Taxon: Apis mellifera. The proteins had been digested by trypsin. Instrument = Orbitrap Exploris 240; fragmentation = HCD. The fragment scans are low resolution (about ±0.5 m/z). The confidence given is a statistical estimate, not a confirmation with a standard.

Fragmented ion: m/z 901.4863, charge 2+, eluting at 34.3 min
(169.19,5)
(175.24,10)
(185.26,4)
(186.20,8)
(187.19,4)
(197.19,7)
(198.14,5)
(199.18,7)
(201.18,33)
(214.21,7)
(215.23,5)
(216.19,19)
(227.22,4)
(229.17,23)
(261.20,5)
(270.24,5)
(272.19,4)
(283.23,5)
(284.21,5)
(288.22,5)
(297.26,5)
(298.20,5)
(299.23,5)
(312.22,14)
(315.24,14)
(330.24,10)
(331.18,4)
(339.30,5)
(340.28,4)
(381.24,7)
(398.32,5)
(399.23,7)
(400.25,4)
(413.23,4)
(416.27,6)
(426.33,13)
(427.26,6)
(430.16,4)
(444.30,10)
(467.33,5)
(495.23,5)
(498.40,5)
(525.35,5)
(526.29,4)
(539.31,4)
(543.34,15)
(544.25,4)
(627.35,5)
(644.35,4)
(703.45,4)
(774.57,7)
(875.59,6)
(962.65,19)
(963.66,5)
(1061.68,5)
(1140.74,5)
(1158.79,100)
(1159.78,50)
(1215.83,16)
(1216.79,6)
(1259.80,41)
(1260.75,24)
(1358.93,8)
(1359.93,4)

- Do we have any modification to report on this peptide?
  Nope.

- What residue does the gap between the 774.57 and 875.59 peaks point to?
  They sit 101.02 apart, and that matches threonine (T) (residue mass 101.05).

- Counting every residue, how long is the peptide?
  Residue count: 17.

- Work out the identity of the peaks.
  175.24 is y1, 201.18 is a2, 229.17 is b2, 270.24 is y2-H2O, 288.22 is y2, 312.22 is b3-H2O, 330.24 is b3, 416.27 is a4, 426.33 is b4-H2O, 444.30 is b4, 525.35 is b5-H2O, 543.34 is b5, 544.25 is b5 isotope, 627.35 is b6-NH3, 644.35 is b6, 703.45 is y6, 774.57 is y7, 875.59 is y8, 962.65 is y9, 963.66 is y9 isotope, 1061.68 is y10, 1140.74 is y11-H2O, 1158.79 is y11, 1159.78 is y11 isotope, 1259.80 is y12, 1260.75 is y12 isotope, 1358.93 is y13, 1359.93 is y13 isotope

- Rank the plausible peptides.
  1. DITNVTPVSTATQSVIR | 99%